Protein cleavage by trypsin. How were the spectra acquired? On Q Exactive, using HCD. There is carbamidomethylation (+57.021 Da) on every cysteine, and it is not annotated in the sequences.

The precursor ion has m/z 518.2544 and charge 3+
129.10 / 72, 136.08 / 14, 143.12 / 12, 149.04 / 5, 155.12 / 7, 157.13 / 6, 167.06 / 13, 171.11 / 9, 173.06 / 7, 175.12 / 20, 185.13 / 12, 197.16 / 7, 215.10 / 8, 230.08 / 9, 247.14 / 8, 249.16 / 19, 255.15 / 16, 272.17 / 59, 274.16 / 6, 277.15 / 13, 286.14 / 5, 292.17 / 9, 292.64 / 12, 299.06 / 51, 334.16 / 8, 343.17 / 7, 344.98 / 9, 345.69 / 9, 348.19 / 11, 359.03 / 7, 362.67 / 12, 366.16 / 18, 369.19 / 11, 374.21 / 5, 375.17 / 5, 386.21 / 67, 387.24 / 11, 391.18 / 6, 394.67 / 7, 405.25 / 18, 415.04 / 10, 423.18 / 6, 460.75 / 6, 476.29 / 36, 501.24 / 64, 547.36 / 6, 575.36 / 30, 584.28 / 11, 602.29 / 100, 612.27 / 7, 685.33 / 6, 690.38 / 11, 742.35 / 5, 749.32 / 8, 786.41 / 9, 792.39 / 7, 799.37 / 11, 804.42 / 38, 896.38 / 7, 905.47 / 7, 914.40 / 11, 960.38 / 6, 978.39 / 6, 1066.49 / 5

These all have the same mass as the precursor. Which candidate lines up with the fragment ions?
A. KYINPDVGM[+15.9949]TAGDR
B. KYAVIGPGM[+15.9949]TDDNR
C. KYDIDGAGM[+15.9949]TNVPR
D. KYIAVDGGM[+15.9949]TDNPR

(D)

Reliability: 0.99
What each peak is:
ion	m/z
Y immonium	136.08
internal AV-28	143.12
internal IA-28	157.13
internal AV	171.11
internal DG	173.06
y1	175.12
internal IA	185.13
internal VD	215.10
internal DN	230.08
internal YI-28	249.16
y2-17	255.15
y2	272.17
b2-18	274.16
internal YI	277.15
internal AVD	286.14
b2	292.17
y5-18(2+)	292.64
y6-64(2+)	343.17
b6(2+)	345.69
internal YIA	348.19
y6-18(2+)	366.16
y3-17	369.19
b7(2+)	374.21
y6(2+)	375.17
y3	386.21
b3-18	387.24
y7-18(2+)	394.67
b3	405.25
y8-18(2+)	423.18
b4	476.29
y4	501.24
a5	547.36
b5	575.36
y5	602.29
y6-64	685.33
b6	690.38
y7-64	742.35
y6	749.32
b8-18	786.41
y8-64	799.37
b8	804.42
y9-64	914.40
y9-18	960.38
y9	978.39